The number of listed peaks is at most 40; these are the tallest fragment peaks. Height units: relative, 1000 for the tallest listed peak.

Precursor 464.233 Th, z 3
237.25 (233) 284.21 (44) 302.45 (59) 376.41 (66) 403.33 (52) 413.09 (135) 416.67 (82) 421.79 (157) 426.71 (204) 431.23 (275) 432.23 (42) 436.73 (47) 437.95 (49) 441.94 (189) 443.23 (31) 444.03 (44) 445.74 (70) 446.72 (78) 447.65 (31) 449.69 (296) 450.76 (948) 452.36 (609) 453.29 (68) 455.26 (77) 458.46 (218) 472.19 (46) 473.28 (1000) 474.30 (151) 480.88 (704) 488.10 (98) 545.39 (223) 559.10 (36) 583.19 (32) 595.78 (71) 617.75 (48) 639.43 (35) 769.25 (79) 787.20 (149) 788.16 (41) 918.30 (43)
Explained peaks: {"376.41": "y1", "473.28": "y2", "237.25": "y2²⁺", "416.67": "y5²⁺", "452.36": "y6²⁺", "480.88": "y7²⁺", "545.39": "y8²⁺", "595.78": "y9²⁺", "639.43": "y10²⁺", "431.23": "b4", "488.10": "b5", "559.10": "b6", "787.20": "b8", "918.30": "b9", "455.26": "y2-H2O", "284.21": "b3-H2O", "413.09": "b4-H2O", "450.76": "b9-H2O²⁺", "458.46": "prec-H2O³⁺", "432.23": "b4 isotope", "474.30": "y2 isotope", "788.16": "b8 isotope"}
Suggested sequence: [+42.0106]-ASTEGANNMPK[+229.1629] - 0.99
Modified residues: acetylation on the N-terminus and a TMT 6/10/11-plex tag on K11; Calculated mass: 1389.6761 Da; Explained intensity: 77%; Bond coverage: 9 of 10; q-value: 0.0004; Protein match: Excitatory amino acid transporter 2 (Slc1a2, P43006); Protein's organism: Mus musculus; Stretches of unproven order: none

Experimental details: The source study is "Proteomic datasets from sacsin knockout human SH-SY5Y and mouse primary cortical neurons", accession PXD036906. The biological material was derived from Mus musculus. The digesting enzyme was trypsin. Peptides were fragmented with CID. MS2 resolution: low (0.5 m/z tolerance).